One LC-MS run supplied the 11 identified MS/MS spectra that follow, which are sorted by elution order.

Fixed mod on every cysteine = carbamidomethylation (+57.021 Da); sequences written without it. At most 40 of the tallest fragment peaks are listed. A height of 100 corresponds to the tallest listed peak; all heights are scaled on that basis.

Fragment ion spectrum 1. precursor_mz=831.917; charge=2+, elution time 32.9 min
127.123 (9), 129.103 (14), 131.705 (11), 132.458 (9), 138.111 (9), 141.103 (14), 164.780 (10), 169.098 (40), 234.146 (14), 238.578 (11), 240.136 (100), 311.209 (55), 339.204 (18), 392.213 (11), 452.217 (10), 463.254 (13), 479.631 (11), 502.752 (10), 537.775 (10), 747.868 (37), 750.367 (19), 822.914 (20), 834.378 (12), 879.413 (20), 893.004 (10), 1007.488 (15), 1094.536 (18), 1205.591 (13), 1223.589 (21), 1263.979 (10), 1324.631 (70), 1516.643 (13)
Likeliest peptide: PAAVTESKEGTEASASK
Confidence: 99%
Calculated monoisotopic mass: 1661.8108 Da
Bond coverage: 11 of 16
Protein match: Signal peptide peptidase (HM13, Q8TCT9)
Taxon: Homo sapiens
Fragment annotation: 234.146 y2+, 392.213 y4+, 463.254 y5+, 750.367 y8+, 879.413 y9+, 1007.488 y10+, 1094.536 y11+, 1223.589 y12+, 1324.631 y13+, 747.868 y15++, 169.098 b2+, 240.136 b3+, 339.204 b4+, 129.103 y1-H2O+, 141.103 a2+, 311.209 a4+, 822.914 p-H2O++

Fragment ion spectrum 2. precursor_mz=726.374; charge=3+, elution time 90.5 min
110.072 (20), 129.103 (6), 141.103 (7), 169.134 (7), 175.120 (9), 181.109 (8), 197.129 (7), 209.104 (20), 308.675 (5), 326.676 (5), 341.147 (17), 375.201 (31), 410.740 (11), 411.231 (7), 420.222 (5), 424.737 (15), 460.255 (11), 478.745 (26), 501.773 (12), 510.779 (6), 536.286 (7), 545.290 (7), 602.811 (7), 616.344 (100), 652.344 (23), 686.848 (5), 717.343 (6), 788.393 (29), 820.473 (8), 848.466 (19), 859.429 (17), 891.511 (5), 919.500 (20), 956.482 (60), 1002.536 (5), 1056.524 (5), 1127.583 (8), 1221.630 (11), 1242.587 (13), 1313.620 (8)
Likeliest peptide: PPRATEPVATSNPAGDPVGSTR
Confidence: 99%
Calculated monoisotopic mass: 2176.0873 Da
Bond coverage: 11 of 21
Protein match: Inverted formin-2 (INF2, Q27J81)
Taxon: Homo sapiens
Fragment annotation: 175.120 y1+, 420.222 y4+, 616.344 y6+, 308.675 y6++, 788.393 y8+, 859.429 y9+, 956.482 y10+, 478.745 y10++, 652.344 b6+, 326.676 b6++, 375.201 b7++, 848.466 b8+, 424.737 b8++, 919.500 b9+, 460.255 b9++, 510.779 b10++, 1221.630 b12+, 1002.536 b10-H2O+, 501.773 b10-H2O++, 545.290 b11-H2O++, 686.848 b14-NH3++, 820.473 a8+, 891.511 a9+, 169.134 internal PV-CO, 197.129 internal PV, 341.147 internal PAGD

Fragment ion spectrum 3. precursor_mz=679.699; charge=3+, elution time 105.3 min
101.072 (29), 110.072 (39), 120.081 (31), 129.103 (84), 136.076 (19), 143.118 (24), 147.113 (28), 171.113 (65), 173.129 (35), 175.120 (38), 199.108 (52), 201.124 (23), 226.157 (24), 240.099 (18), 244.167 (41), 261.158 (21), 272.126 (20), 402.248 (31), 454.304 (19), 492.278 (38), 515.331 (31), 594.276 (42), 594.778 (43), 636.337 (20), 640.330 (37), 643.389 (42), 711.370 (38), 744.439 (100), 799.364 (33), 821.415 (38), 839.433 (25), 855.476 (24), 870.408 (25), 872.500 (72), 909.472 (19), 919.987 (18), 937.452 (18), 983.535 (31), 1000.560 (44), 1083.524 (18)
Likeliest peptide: PTPKEDGLAQQQTQLNLR
Confidence: 99%
Calculated monoisotopic mass: 2036.0651 Da
Bond coverage: 9 of 17
Protein match: Fatty acid synthase (FASN, P49327)
Taxon: Homo sapiens
Fragment annotation: 175.120 y1+, 402.248 y3+, 515.331 y4+, 643.389 y5+, 744.439 y6+, 872.500 y7+, 1000.560 y8+, 919.987 y16++, 199.108 b2+, 909.472 b9+, 855.476 y7-NH3+, 983.535 y8-NH3+, 821.415 b8-NH3+, 171.113 a2+, 226.157 internal PK, 640.330 internal PKEDGL, 101.072 imm. Q

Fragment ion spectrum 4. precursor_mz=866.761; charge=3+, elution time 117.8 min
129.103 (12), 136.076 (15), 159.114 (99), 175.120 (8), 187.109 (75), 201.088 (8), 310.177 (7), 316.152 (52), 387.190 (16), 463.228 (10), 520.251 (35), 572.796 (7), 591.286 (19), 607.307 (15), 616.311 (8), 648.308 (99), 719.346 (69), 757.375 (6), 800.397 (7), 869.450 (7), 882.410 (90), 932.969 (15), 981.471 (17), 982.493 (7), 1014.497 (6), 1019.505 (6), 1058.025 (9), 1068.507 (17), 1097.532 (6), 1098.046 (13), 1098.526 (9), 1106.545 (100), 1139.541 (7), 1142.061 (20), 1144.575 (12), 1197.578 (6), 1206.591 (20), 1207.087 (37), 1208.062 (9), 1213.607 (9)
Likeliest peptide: SVQ[+0.9840]APSYGARPVSSAASVYAGAGGSGSR
Confidence: 99%
Calculated monoisotopic mass: 2597.2470 Da
Bond coverage: 16 of 27
Protein match: Keratin, type I cytoskeletal 18 (KRT18, P05783)
Taxon: Homo sapiens
Fragment annotation: 175.120 y1+, 463.228 y5+, 520.251 y6+, 591.286 y7+, 648.308 y8+, 719.346 y9+, 882.410 y10+, 981.471 y11+, 1068.507 y12+, 1139.541 y13+, 932.969 y21++, 1014.497 y22++, 1058.025 y23++, 1106.545 y24++, 1142.061 y25++, 1206.591 y26++, 187.109 b2+, 316.152 b3+, 387.190 b4+, 1097.532 b11-H2O+, 1098.526 b11-NH3+, 757.375 b16-NH3++, 800.397 b17-H2O++, 159.114 a2+, 201.088 internal Q[+0.9840]A, 136.076 imm. Y, 1207.087 y26++ iso1

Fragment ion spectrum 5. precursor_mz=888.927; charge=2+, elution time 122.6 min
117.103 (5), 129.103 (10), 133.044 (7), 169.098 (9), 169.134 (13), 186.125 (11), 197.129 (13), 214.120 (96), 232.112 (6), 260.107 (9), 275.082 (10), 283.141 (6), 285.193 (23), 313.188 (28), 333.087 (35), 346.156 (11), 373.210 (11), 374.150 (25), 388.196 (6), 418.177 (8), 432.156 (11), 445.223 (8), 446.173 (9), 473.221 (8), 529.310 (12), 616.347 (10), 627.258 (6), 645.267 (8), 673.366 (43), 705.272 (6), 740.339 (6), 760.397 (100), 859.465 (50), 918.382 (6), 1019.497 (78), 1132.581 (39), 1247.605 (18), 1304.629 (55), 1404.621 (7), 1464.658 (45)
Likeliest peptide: GGVVCGDLCVSGSRPVTG
Confidence: 99%
Calculated monoisotopic mass: 1775.8295 Da
Bond coverage: 12 of 17
Fragment annotation: 373.210 y4+, 529.310 y5+, 616.347 y6+, 673.366 y7+, 760.397 y8+, 859.465 y9+, 1019.497 y10+, 1132.581 y11+, 1247.605 y12+, 1304.629 y13+, 1464.658 y14+, 214.120 b3+, 313.188 b4+, 473.221 b5+, 645.267 b7+, 918.382 b9+, 627.258 b7-H2O+, 740.339 b8-H2O+, 186.125 a3+, 285.193 a4+, 445.223 a5+, 169.134 internal PV-CO, 197.129 internal PV, 232.112 internal VC-CO, 260.107 internal VC, 333.087 internal CGD, 388.196 internal SGSR, 432.156 internal VCGD, 446.173 internal CGDL, 133.044 imm. C(cam)

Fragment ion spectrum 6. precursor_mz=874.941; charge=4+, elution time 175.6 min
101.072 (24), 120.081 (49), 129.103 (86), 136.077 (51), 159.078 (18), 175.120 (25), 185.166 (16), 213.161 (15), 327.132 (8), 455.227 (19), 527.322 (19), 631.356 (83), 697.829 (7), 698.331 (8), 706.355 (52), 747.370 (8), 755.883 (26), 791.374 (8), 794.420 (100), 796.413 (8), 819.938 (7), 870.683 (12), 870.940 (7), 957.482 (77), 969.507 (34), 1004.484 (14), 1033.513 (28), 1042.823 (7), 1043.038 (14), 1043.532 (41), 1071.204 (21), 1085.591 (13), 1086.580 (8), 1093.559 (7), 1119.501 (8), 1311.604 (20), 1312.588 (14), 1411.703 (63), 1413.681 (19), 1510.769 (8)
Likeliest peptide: ASQNSFRIEYDTFGELKVPNDKYYGAQTVR
Confidence: 90%
Calculated monoisotopic mass: 3495.7059 Da
Bond coverage: 14 of 29
Protein match: Fumarate hydratase, mitochondrial (FH, P07954)
Taxon: Homo sapiens
Fragment annotation: 175.120 y1+, 631.356 y6+, 794.420 y7+, 957.482 y8+, 1085.591 y9+, 1411.703 y12+, 706.355 y12++, 1510.769 y13+, 755.883 y13++, 819.938 y14++, 969.507 y17++, 1043.038 y18++, 1093.559 y19++, 159.078 b2+, 791.374 b7+, 1033.513 b9+, 1311.604 b11+, 1043.532 b18++, 747.370 y13-NH3++, 697.829 b12-H2O++, 870.683 p-NH3++++, 327.132 internal PND, 455.227 internal PNDK, 101.072 imm. Q, 120.081 imm. F, 136.077 imm. Y, 698.331 b12-H2O++ iso1, 870.940 p-NH3++++ iso1

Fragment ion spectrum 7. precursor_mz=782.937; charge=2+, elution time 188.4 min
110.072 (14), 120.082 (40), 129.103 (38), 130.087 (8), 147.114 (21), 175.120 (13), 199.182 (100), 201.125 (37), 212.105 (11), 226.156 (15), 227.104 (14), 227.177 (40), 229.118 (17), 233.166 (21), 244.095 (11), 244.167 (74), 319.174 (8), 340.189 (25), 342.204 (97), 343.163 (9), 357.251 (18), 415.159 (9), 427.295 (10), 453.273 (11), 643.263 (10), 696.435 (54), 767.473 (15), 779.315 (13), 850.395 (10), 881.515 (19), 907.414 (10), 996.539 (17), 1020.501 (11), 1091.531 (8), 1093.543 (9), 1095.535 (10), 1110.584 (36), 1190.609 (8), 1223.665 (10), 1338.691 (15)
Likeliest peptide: LIDINDNAPELLPK
Confidence: 99%
Calculated monoisotopic mass: 1563.8508 Da
Bond coverage: 11 of 13
Protein match: Cadherin-4 (CDH4, P55283)
Taxon: Homo sapiens
Fragment annotation: 147.114 y1+, 244.167 y2+, 357.251 y3+, 696.435 y6+, 767.473 y7+, 881.515 y8+, 996.539 y9+, 1110.584 y10+, 1223.665 y11+, 1338.691 y12+, 227.177 b2+, 342.204 b3+, 1095.535 b10+, 129.103 y1-H2O+, 130.087 y1-NH3+, 226.156 y2-H2O+, 1190.609 b11-H2O+, 199.182 a2+, 201.125 internal ID-CO, 227.104 internal PE, 229.118 internal ID, 340.189 internal PEL, 343.163 internal DIN, 415.159 internal NDNA, 453.273 internal PELL

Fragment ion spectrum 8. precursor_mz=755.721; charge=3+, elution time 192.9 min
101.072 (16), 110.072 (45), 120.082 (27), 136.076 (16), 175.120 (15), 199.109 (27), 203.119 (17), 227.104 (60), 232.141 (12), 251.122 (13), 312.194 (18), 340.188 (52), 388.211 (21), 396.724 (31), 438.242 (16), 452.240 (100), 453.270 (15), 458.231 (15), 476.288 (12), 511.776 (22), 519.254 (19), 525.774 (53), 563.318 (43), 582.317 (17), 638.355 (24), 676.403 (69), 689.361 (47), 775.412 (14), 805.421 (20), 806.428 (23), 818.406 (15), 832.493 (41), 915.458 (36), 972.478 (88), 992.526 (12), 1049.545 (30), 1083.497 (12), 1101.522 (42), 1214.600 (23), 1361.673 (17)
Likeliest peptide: [+42.0106]-KGILGQHQFLEGPEGIENTR
Confidence: 90%
Calculated monoisotopic mass: 2264.1549 Da
Bond coverage: 9 of 19
Fragment annotation: 175.120 y1+, 519.254 y4+, 689.361 y6+, 818.406 y7+, 915.458 y8+, 458.231 y8++, 972.478 y9+, 1101.522 y10+, 1214.600 y11+, 1361.673 y12+, 251.122 y4-H2O++, 101.072 imm. Q, 110.072 imm. H, 120.082 imm. F

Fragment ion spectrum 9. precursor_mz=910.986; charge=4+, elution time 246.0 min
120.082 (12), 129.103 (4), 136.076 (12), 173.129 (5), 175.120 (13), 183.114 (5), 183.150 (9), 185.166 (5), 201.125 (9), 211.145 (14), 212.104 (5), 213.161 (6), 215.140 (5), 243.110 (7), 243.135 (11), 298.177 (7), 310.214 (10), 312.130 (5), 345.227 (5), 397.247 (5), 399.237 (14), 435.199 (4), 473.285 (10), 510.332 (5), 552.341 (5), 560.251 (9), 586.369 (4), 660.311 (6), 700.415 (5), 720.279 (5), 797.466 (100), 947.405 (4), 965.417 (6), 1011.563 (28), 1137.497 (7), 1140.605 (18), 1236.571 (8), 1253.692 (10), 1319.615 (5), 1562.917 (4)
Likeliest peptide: GGYGGASGMGGITAVTVNQSLLSPLVLEVDPNIQAVR
Confidence: 90%
Calculated monoisotopic mass: 3639.8930 Da
Bond coverage: 12 of 36
Protein match: Keratin, type II cytoskeletal 8 (KRT8, P05787)
Taxon: Homo sapiens
Fragment annotation: 175.120 y1+, 345.227 y3+, 473.285 y4+, 586.369 y5+, 700.415 y6+, 797.466 y7+, 399.237 y7++, 1011.563 y9+, 1140.605 y10+, 1253.692 y11+, 965.417 b12+, 1137.497 b14+, 1236.571 b15+, 720.279 b9-H2O+, 947.405 b12-H2O+, 1319.615 b16-H2O+, 173.129 internal VT-CO, 183.114 internal VT-H2O, 183.150 internal PL-CO, 185.166 internal LV-CO, 201.125 internal VT, 211.145 internal PL, 212.104 internal PN, 213.161 internal LV, 215.140 internal IT, 243.110 internal NQ, 243.135 internal LE, 298.177 internal LSP, 310.214 internal PLV, 397.247 internal SPLV, 552.341 internal PLVLE, 136.076 imm. Y

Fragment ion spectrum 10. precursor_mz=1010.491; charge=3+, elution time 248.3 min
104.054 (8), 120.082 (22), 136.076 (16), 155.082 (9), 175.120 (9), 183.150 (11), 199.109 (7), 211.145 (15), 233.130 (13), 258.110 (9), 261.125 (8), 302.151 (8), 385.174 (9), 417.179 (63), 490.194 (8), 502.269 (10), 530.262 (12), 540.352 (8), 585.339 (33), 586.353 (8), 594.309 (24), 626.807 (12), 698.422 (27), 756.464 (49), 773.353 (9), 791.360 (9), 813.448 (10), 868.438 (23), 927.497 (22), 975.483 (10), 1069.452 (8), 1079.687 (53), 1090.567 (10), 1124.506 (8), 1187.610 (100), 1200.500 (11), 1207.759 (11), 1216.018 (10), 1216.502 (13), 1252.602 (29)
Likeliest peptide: PTSYDGFGPFMPGFDIIPYNDLPALER
Confidence: 90%
Calculated monoisotopic mass: 3028.4317 Da
Bond coverage: 9 of 26
Protein match: Ornithine aminotransferase, mitochondrial (OAT, P04181)
Taxon: Homo sapiens
Fragment annotation: 175.120 y1+, 585.339 y5+, 698.422 y6+, 813.448 y7+, 927.497 y8+, 1090.567 y9+, 1187.610 y10+, 594.309 y10++, 199.109 b2+, 1200.500 b11+, 155.082 internal GP, 183.150 internal IP-CO, 211.145 internal IP, 233.130 internal PY-CO, 261.125 internal PY, 302.151 internal FGP, 417.179 internal PGFD, 490.194 internal PYND, 530.262 internal PGFDI, 104.054 imm. M, 120.082 imm. F, 136.076 imm. Y

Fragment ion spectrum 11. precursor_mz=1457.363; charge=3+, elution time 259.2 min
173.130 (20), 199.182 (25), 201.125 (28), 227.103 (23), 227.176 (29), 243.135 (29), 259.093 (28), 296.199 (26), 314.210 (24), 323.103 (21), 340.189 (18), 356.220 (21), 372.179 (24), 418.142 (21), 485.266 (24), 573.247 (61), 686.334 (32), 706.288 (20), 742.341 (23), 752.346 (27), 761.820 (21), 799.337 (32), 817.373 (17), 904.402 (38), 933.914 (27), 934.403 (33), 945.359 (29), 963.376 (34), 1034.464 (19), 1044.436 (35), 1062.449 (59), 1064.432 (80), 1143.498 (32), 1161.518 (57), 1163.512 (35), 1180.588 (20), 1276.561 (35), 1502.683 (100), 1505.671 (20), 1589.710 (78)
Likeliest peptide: SLSEECQEVVDTYGSSILSILLEEVSPELVCSMLHLCSG
Confidence: 90%
Calculated monoisotopic mass: 4369.0361 Da
Bond coverage: 14 of 38
Protein match: Prosaposin (PSAP, P07602)
Taxon: Homo sapiens
Fragment annotation: 323.103 y3+, 573.247 y5+, 686.334 y6+, 817.373 y7+, 904.402 y8+, 1064.432 y9+, 1163.512 y10+, 1502.683 y13+, 1589.710 y14+, 201.125 b2+, 963.376 b8+, 1062.449 b9+, 1161.518 b10+, 1276.561 b11+, 945.359 b8-H2O+, 1044.436 b9-H2O+, 1143.498 b10-H2O+, 173.130 a2+, 199.182 internal IL-CO, 227.103 internal PE, 227.176 internal IL, 243.135 internal LE, 259.093 internal EE, 296.199 internal SIL-H2O, 314.210 internal SIL, 340.189 internal PEL, 356.220 internal LLE, 372.179 internal LEE, 418.142 internal ECQ, 485.266 internal LLEE

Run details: Species sampled: Homo sapiens. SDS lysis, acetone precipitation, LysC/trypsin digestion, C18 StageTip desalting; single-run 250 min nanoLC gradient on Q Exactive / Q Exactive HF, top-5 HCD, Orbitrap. For these spectra the fragmentation method was HCD.